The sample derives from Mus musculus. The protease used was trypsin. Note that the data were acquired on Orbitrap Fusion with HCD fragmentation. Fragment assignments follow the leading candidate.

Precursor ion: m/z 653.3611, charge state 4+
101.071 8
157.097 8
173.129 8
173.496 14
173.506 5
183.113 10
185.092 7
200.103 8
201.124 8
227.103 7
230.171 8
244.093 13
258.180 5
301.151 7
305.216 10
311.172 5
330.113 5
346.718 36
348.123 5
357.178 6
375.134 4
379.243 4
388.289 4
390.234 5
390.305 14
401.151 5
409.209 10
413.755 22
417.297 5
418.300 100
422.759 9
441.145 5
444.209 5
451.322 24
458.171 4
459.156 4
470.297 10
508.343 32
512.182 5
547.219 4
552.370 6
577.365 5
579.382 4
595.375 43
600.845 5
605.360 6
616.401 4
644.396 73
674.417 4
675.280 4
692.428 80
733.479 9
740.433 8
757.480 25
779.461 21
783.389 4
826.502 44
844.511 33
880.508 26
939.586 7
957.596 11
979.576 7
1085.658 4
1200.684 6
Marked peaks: 418.300 b1, 692.428 y4, 644.396 b3, 826.502 b5-H2O, 595.375 y3, 346.718 y4^2+, 844.511 b5, 508.343 y2, 880.508 y6, 757.480 b4, 451.322 y1, 779.461 y5, 390.305 a1, 244.093 QD internal, 957.596 b6, 305.216 tag ion, 183.113 IS-H2O internal, 173.129 IS-CO internal, 200.103 AQ internal, 201.124 IS internal, 101.071 Imm-Q, 157.097 SP-CO internal, 979.576 y7, 301.151 TAQ internal, 185.092 SP internal, 939.586 b6-H2O, 227.103 PE internal, 357.178 IQD internal, 1200.684 b8, 330.113 DMT-H2O internal, 577.365 y3-H2O, 390.234 y5^2+, 348.123 DMT internal, 444.209 SIQD internal, 1085.658 b7, 616.401 a3, 674.417 y4-H2O, 375.134 QDM internal
Shortlist:
#1 [+304.2071]-IPEISIQDMTAQVTSPSGK[+304.2071] (very high)
Calculated mass: 2609.4231 Da
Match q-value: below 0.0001
Organism: Mus musculus
Measured neutral mass: 2609.415 Da
Stretches of unproven order: P2-E3, M9-Q12